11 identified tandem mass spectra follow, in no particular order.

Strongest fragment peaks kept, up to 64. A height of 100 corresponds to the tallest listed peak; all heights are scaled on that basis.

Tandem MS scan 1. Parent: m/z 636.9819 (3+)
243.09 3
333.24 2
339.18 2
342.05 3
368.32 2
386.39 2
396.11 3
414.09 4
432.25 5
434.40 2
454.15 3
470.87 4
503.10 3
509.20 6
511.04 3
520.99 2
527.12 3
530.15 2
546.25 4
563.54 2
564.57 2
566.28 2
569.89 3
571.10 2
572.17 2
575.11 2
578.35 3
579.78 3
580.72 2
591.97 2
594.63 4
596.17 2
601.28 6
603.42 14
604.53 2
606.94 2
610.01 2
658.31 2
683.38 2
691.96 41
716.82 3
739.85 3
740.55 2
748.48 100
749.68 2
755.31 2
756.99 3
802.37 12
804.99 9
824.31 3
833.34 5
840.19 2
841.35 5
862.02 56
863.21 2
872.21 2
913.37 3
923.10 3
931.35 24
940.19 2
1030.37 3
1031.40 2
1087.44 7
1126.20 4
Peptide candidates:
- GEGGILINSQGERFM[Oxidation]ER 99%
Mods: oxidation on M15
Peak labels: 396.11 = b5-H2O, 414.09 = b5, 509.20 = b6-H2O, 527.12 = b6, 691.96 = y11²⁺, 748.48 = y12²⁺, 804.99 = y13²⁺, 833.34 = y14²⁺, 841.35 = b9, 862.02 = y15²⁺

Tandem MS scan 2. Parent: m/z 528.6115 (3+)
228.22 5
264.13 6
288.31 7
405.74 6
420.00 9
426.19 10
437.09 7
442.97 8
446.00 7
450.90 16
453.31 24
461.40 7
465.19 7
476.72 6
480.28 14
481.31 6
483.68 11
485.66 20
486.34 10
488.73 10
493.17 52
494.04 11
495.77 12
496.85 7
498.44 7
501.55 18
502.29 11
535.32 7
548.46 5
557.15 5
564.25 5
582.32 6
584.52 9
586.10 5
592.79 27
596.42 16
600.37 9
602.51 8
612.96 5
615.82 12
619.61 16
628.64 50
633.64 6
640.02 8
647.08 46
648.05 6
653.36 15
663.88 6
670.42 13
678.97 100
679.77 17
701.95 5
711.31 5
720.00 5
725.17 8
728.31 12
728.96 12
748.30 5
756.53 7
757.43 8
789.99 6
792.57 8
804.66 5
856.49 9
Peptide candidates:
- AGVTAAKEKFDATM[Oxidation]K 99%
Mods: oxidation on M14
Peak labels: 228.22 = b3, 453.31 = b6-H2O or y12³⁺, 493.17 = y8²⁺, 502.29 = b10²⁺, 564.25 = y5-NH3, 592.79 = y10²⁺, 628.64 = y11²⁺, 678.97 = y12²⁺, 728.31 = y6 or b8, 856.49 = b9 or y7

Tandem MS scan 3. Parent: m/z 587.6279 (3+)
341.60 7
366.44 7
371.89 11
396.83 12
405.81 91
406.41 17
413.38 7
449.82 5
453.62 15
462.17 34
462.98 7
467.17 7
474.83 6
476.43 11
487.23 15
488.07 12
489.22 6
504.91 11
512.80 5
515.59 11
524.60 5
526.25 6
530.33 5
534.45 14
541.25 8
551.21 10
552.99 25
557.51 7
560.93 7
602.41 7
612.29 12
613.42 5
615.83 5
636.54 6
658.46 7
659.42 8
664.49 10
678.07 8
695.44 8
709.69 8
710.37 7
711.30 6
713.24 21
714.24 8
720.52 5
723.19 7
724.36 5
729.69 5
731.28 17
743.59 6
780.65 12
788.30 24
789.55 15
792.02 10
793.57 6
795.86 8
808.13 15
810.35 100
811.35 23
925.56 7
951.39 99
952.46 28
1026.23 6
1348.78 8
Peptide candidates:
- ASRSLSEGYPTAQHEK 98%
Mods: none
Peak labels: 405.81 = y7²⁺, 467.17 = b9-H2O²⁺, 476.43 = b9²⁺, 487.23 = y8²⁺ or a5, 515.59 = y9²⁺ or b10-H2O²⁺, 524.60 = b10²⁺, 541.25 = y4, 612.29 = y5, 613.42 = y5 M+1, 713.24 = y6, 731.28 = b7, 788.30 = b8, 808.13 = b15²⁺, 810.35 = y7, 811.35 = y7 M+1, 951.39 = b9, 952.46 = b9 M+1

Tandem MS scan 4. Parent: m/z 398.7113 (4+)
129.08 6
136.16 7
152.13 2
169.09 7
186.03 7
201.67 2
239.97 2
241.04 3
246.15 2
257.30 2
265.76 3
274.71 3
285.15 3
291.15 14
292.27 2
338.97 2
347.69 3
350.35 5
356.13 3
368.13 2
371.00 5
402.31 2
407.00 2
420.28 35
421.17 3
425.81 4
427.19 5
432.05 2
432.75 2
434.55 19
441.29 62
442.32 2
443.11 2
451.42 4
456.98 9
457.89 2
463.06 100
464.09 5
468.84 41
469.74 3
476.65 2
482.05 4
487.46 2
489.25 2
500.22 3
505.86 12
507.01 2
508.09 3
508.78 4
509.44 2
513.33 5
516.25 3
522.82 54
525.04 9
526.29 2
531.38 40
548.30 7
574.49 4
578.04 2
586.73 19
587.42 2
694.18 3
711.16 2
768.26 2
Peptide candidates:
- KSGKGFYIYQEGSK 90%
Mods: none
Peak labels: 136.16 = imm Y, 291.15 = y3, 420.28 = y4, 421.17 = y4 M+1, 434.55 = b11³⁺ or y11-H2O³⁺, 441.29 = b8²⁺, 522.82 = b9²⁺, 548.30 = y5, 586.73 = b10²⁺

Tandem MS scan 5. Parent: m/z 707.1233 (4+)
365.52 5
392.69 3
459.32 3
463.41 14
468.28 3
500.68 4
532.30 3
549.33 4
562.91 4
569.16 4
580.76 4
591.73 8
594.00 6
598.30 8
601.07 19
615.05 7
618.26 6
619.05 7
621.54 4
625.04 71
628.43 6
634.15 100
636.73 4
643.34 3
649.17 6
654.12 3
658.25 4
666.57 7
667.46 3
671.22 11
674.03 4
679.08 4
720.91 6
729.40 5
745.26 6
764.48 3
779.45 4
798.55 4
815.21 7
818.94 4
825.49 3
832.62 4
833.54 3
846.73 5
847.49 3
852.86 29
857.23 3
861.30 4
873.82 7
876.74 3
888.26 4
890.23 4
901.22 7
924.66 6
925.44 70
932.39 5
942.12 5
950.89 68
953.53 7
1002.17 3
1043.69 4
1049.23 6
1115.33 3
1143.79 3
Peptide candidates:
- LIPHNPNAGLSDLM[Oxidation]TNPVPVPEVQEK 90%
Mods: oxidation on M14
Peak labels: 463.41 = y8²⁺, 729.40 = y6, 852.86 = b16²⁺, 925.44 = y8, 950.89 = b18²⁺

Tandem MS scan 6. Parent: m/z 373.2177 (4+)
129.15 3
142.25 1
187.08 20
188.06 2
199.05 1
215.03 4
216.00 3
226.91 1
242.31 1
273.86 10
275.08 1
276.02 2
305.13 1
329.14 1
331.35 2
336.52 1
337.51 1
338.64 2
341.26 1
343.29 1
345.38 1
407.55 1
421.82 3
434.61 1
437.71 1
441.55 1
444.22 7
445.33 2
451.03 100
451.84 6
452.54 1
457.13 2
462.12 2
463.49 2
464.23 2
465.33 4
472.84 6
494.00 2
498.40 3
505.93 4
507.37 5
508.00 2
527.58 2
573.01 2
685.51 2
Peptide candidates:
- KHTLSYVDIKTGK 90%
Mods: none
Peak labels: 129.15 = y1-H2O, 187.08 = y2-NH3, 273.86 = y5²⁺, 472.84 = b8²⁺, 505.93 = y9²⁺

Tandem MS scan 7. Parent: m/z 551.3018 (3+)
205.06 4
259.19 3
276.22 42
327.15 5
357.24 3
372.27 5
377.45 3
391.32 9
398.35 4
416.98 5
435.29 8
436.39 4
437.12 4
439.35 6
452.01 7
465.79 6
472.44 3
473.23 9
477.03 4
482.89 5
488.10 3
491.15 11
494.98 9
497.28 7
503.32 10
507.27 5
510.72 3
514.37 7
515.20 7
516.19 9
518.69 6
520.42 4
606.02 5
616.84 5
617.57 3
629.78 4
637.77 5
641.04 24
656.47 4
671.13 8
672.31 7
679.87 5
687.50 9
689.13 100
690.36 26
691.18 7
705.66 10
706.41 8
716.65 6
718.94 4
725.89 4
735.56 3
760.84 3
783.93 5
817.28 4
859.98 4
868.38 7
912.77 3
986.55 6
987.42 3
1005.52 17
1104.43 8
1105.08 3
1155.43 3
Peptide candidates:
- GSKVADLLYWKDTR 99%
Mods: none
Peak labels: 259.19 = y2-NH3, 276.22 = y2, 372.27 = b4, 391.32 = y3, 491.15 = y7²⁺, 503.32 = y12³⁺, 641.04 = y10²⁺, 687.50 = y5-H2O, 689.13 = b12²⁺, 705.66 = y5, 868.38 = y6

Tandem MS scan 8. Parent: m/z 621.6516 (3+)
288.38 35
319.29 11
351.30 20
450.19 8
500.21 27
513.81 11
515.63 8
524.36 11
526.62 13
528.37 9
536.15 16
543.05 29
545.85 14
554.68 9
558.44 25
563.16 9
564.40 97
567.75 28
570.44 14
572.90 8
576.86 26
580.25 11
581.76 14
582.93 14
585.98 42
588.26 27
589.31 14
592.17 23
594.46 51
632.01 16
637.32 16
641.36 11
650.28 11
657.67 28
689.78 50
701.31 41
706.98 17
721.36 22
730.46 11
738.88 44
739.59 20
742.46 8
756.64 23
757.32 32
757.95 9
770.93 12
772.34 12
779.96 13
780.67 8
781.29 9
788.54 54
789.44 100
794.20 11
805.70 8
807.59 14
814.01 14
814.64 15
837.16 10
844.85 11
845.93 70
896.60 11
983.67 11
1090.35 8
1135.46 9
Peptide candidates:
- ATLTVDKSSSTAHM[Oxidation]ELR 99%
Mods: oxidation on M14
Peak labels: 288.38 = y2, 351.30 = y5²⁺, 524.36 = y9²⁺, 564.40 = y4, 567.75 = y10²⁺, 572.90 = b12-H2O²⁺, 581.76 = b12²⁺, 632.01 = y11²⁺, 650.28 = b13²⁺, 689.78 = y12²⁺, 701.31 = y5, 738.88 = y13²⁺, 772.34 = y6, 788.54 = b15²⁺, 789.44 = y14²⁺, 845.93 = y15²⁺, 896.60 = y16²⁺

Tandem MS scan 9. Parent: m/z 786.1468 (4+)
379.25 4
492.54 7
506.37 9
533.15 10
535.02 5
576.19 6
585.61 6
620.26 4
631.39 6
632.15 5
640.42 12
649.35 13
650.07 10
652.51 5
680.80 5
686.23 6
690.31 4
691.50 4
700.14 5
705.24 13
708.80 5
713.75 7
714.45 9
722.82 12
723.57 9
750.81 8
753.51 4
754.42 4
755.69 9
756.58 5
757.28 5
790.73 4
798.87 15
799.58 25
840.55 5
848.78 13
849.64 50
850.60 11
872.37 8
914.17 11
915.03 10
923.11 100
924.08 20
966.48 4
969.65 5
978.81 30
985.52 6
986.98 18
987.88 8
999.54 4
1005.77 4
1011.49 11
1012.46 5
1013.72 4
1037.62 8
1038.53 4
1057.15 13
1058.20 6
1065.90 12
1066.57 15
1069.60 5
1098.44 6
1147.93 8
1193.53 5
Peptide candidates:
- LRKYESAYGTQFTPC[Carbamidomethyl]QLLLDHANNSSK 99%
Mods: carbamidomethylation on C15
Peak labels: 379.25 = y7²⁺, 506.37 = b8²⁺, 533.15 = y14³⁺, 620.26 = y6, 649.35 = b11²⁺, 690.31 = b5, 722.82 = b12²⁺, 750.81 = y13²⁺, 757.28 = y7, 798.87 = y14²⁺, 849.64 = y15²⁺, 872.37 = y8, 914.17 = y16-H2O²⁺, 923.11 = y16²⁺, 985.52 = y9, 986.98 = y17²⁺, 1011.49 = b8, 1012.46 = b8 M+1, 1037.62 = y18²⁺, 1057.15 = y19-H2O²⁺, 1065.90 = y19²⁺, 1098.44 = y10, 1147.93 = y20²⁺

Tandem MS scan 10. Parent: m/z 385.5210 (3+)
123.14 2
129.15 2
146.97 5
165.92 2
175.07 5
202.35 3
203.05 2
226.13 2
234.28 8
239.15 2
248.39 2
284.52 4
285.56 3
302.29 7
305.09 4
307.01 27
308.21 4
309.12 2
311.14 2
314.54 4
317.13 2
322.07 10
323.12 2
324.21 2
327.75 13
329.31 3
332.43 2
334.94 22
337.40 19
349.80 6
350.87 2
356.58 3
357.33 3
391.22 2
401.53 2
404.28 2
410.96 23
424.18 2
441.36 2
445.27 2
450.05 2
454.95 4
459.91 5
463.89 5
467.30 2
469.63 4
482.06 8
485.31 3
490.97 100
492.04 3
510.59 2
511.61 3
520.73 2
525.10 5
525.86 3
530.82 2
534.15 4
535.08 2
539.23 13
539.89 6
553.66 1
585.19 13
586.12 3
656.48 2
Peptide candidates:
- SSC[Carbamidomethyl]FGGRIDR 99%
Mods: carbamidomethylation on C3
Peak labels: 307.01 = a3, 327.75 = y8³⁺, 334.94 = b3, 337.40 = y6²⁺, 410.96 = y7²⁺, 490.97 = y8²⁺ or b9²⁺, 539.23 = b5

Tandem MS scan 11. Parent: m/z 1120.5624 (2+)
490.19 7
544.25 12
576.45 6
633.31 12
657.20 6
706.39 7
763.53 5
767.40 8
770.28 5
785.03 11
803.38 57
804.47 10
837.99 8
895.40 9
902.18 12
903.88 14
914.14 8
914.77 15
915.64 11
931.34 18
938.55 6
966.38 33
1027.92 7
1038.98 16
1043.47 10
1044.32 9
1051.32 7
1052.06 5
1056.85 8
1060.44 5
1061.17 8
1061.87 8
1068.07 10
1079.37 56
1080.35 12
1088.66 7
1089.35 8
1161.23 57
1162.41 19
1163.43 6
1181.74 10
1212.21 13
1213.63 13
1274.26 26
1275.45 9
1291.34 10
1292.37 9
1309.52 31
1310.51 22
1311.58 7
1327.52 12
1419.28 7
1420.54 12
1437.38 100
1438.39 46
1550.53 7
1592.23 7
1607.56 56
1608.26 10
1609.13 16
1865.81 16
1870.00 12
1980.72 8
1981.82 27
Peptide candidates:
- KLEFDGLYITEQPSEDDIK 99%
Mods: none
Peak labels: 633.31 = b5, 706.39 = y6, 803.38 = b7 or y7, 914.14 = y8-NH3, 931.34 = y8, 938.55 = a8, 966.38 = b8, 1043.47 = y9-NH3, 1051.32 = a9, 1056.85 = y18²⁺, 1060.44 = y9, 1079.37 = b9, 1080.35 = b9 M+1, 1161.23 = y10, 1274.26 = y11, 1275.45 = y11 M+1, 1291.34 = b11-H2O, 1292.37 = b11-H2O M+1, 1309.52 = b11, 1310.51 = b11 M+1, 1420.54 = b12-NH3 or y12-NH3, 1437.38 = y12, 1438.39 = y12 M+1, 1550.53 = y13, 1607.56 = y14, 1865.81 = b16, 1870.00 = y16, 1981.82 = y17-NH3

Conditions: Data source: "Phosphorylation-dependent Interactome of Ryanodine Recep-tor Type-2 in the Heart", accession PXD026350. Organism(s): Mus musculus. Sample conditions: material: heart ventricle lysate. For digestion, trypsin was used. Fragmentation: CID; instrument: LTQ Orbitrap Discovery. The fragment scans are low resolution (about ±0.5 m/z).